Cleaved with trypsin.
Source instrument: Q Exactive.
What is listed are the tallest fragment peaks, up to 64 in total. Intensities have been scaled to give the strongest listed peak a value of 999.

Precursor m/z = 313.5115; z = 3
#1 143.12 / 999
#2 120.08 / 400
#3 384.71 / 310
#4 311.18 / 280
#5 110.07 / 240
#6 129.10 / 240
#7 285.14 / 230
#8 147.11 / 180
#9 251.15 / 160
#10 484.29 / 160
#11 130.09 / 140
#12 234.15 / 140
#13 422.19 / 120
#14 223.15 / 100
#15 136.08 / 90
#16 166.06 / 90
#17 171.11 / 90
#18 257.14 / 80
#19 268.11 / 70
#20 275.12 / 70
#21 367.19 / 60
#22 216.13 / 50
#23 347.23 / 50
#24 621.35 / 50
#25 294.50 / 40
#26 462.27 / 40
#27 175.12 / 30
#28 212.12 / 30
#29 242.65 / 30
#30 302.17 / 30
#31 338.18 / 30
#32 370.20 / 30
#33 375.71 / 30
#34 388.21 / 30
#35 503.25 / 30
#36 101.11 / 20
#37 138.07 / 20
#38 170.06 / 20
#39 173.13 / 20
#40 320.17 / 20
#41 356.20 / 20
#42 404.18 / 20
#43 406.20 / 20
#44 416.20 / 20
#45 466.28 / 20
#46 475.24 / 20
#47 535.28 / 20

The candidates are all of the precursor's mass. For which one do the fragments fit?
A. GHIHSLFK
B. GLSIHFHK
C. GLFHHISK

GLFHHISK, listed as C. Looking at matched b and y ions, we get 1 for A, 3 for B and 9 for C.

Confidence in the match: high, 99%
Peaks accounted for: 147.11 y1 | 234.15 y2 | 347.23 y3 | 484.29 y4 | 242.65 y4++ | 621.35 y5 | 311.18 y5++ | 384.71 y6++ | 294.50 y7+++ | 171.11 b2 | 129.10 y1-H2O | 130.09 y1-NH3 | 216.13 y2-H2O | 466.28 y4-H2O | 302.17 y5-H2O++ | 375.71 y6-H2O++ | 143.12 a2 | 223.15 internal HI-CO | 251.15 internal HI | 257.14 internal FH-CO | 275.12 internal HH | 285.14 internal FH | 320.17 internal HIS-H2O | 338.18 internal HIS | 388.21 internal HHI | 422.19 internal FHH | 475.24 internal HHIS | 535.28 internal LFHH | 101.11 imm. K | 110.07 imm. H | 120.08 imm. F